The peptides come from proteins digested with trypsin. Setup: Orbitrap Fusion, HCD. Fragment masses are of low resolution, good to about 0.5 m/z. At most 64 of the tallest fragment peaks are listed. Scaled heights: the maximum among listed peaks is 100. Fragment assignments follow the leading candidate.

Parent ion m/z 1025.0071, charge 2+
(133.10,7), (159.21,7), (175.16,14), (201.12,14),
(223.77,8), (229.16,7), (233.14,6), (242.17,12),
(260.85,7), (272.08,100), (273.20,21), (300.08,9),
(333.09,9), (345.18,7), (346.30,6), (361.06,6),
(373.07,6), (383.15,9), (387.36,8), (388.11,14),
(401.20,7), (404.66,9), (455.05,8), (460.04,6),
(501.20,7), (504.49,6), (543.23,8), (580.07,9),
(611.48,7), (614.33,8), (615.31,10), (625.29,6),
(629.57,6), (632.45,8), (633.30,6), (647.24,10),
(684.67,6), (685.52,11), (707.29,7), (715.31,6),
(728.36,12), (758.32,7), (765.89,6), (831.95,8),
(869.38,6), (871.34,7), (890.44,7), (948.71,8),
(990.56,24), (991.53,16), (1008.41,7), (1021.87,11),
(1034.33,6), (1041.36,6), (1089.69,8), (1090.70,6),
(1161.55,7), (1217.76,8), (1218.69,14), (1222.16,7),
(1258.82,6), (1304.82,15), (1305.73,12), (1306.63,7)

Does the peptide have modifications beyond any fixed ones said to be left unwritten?
Yes. Present: carbamidomethylation on C5.

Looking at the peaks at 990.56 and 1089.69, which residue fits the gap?
Between the peaks lies a gap of 99.13, matching valine (V), for which the residue mass is 99.07.

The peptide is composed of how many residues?
Its length is 20 residues.

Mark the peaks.
175.16 -> y1, 201.12 -> a2, 229.16 -> b2, 272.08 -> y2 or a3, 300.08 -> b3, 383.15 -> b4-H2O, 387.36 -> y3, 401.20 -> b4, 543.23 -> b5-H2O, 615.31 -> b6-NH3, 632.45 -> b6, 685.52 -> y6, 728.36 -> b7-NH3, 871.34 -> b9-H2O, 990.56 -> y9, 991.53 -> y9 M+1, 1089.69 -> y10, 1090.70 -> y10 M+1, 1304.82 -> y13, 1305.73 -> y13 M+1

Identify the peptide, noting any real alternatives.
EVATC(+57.02)AISGAVGTFANIDPR, probability 99%

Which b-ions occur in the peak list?
b2, b3, b4 and b6.

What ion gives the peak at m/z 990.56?
The annotation at m/z 990.56 is y9, which stands for the last 9 residues (GTFANIDPR), charge 1+.

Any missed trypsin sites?
It has none.